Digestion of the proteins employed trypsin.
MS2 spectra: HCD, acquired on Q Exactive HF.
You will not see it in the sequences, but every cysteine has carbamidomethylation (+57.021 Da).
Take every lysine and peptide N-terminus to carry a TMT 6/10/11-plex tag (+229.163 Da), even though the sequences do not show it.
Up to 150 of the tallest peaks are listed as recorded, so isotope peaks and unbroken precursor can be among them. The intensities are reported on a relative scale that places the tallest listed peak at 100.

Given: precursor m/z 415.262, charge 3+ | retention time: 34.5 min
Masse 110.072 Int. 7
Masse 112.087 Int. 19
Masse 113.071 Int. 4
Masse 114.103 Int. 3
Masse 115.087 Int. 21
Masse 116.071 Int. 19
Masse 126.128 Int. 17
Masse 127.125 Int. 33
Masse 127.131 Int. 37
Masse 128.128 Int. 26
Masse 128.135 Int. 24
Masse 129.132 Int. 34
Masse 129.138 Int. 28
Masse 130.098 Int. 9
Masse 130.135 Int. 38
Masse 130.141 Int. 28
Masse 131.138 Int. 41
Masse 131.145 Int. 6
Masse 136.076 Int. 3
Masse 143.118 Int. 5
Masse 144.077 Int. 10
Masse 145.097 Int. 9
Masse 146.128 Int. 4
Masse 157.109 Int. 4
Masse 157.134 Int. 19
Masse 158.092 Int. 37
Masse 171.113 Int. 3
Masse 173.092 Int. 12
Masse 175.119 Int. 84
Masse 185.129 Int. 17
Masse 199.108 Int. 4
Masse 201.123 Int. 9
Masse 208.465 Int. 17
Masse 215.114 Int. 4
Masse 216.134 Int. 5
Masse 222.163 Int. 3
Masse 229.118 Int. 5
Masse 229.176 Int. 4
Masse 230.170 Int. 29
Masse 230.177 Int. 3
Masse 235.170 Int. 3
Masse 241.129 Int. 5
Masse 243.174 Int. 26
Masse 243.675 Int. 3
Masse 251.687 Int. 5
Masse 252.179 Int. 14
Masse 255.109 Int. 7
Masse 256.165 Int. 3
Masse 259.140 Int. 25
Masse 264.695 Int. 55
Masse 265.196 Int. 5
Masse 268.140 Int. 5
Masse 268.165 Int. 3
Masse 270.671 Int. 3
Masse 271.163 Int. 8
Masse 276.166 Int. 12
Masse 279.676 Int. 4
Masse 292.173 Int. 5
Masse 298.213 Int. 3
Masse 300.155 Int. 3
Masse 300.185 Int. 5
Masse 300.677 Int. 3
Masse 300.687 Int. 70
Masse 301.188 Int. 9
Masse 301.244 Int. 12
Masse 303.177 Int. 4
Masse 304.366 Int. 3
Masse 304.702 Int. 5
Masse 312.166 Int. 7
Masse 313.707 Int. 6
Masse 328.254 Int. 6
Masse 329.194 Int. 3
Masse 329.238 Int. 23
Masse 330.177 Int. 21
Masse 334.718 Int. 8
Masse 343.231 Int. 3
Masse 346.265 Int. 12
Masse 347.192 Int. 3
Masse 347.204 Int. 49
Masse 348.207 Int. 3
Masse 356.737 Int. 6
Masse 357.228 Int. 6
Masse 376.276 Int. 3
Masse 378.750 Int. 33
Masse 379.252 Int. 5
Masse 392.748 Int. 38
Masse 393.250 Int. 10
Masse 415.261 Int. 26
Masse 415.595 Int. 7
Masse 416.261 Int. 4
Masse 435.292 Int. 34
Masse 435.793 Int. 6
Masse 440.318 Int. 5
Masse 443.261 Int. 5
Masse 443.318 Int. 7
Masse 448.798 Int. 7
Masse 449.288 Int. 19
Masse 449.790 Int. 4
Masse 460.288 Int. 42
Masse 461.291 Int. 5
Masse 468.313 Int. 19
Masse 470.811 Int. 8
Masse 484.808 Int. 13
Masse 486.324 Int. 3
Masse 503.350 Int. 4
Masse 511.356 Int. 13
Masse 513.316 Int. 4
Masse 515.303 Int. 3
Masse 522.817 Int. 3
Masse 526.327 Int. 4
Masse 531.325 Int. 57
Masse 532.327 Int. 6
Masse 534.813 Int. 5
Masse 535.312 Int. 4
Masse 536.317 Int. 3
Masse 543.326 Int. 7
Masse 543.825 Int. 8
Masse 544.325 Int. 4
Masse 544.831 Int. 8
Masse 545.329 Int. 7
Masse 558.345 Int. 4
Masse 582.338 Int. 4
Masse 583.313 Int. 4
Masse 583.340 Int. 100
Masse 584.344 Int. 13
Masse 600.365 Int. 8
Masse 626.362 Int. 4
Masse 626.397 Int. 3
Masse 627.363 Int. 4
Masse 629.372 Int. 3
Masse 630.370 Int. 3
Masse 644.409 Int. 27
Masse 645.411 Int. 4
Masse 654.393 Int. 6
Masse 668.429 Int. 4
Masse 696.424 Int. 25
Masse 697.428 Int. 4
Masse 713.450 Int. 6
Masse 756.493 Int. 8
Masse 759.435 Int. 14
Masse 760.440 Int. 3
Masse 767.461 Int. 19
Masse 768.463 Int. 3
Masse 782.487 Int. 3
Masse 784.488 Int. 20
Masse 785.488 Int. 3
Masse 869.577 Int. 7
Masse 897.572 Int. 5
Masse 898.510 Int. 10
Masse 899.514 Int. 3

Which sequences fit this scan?
VRDIAIATR (prob. 0.99)

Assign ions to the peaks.
112.09	imm. R-NH3
126.13	reporter ion
127.13	reporter ion
127.13	reporter ion
128.13	reporter ion
128.14	reporter ion
129.13	reporter ion
129.14	reporter ion
130.14	reporter ion
130.14	reporter ion
131.14	reporter ion
131.15	reporter ion
145.10	internal AT-CO
157.11	y1-H2O
157.13	internal IA-CO
158.09	y1-NH3
173.09	internal AT
175.12	y1
185.13	internal IA
201.12	internal DI-CO
229.12	internal DI
230.17	cleaved tag
243.17	b2^2
243.68	b2^2+i
256.17	internal AIA
259.14	y2-NH3
276.17	y2
292.17	b3-NH3^2
298.21	internal IAI
300.16	internal DIA
300.69	b3^2
301.19	b3^2+i
301.24	a1
329.19	y3-H2O
329.24	b1
330.18	y3-NH3
347.20	y3
348.21	y3+i
357.23	b4^2
392.75	b5^2
393.25	b5^2+i
415.26	p^3
415.60	p^3+i
443.26	y4-NH3
449.29	b6^2
449.79	b6^2+i
460.29	y4
461.29	y4+i
468.31	b2-NH3
484.81	b7^2
513.32	y5-H2O
526.33	b8-H2O^2
531.33	y5
532.33	y5+i
583.34	b3-NH3
584.34	b3-NH3+i
600.37	b3
626.40	y6-H2O
644.41	y6
645.41	y6+i
696.42	b4-NH3
697.43	b4-NH3+i
713.45	b4
756.49	a5
759.44	y7
760.44	y7+i
767.46	b5-NH3
768.46	b5-NH3+i
784.49	b5
785.49	b5+i
869.58	a6
897.57	b6
898.51	y8-NH3
899.51	y8-NH3+i

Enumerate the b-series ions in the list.
b1, b2, b3, b4, b5, b6 and b7.

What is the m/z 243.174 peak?
The ion observed at m/z 243.174 is b2^2. It represents the first 2 residues (VR), charge 2+.